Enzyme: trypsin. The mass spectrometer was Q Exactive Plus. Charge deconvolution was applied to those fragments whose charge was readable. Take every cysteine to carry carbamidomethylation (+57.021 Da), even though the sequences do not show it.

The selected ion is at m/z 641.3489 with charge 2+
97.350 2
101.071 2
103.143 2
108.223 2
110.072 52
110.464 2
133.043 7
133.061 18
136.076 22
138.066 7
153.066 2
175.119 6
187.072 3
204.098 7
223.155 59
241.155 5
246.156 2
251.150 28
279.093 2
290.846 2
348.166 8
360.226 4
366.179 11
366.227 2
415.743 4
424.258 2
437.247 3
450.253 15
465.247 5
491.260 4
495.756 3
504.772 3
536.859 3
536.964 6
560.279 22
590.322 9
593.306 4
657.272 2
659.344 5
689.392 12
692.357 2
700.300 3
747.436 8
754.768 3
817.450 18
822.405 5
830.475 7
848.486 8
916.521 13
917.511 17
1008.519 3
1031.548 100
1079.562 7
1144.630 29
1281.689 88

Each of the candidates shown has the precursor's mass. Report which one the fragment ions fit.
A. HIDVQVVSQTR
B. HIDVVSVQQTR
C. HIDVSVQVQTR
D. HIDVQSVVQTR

A, sequence HIDVQVVSQTR. b and y ion matches: 12 for A, 8 for B, 8 for C and 10 for D.

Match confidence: 99%
Peak labels:
- y9, 1031.55
- p, 1281.69
- a2, 223.16
- imm(H), 110.07
- y10, 1144.63
- b2, 251.15
- y7, 817.45
- y8-NH3 2+, 450.25
- y8, 916.52
- y6, 689.39
- b3, 366.18
- y5, 590.32
- b3-H2O, 348.17
- y1, 175.12
- b4, 465.25
- b5, 593.31
- y4, 491.26
- imm(Q), 101.07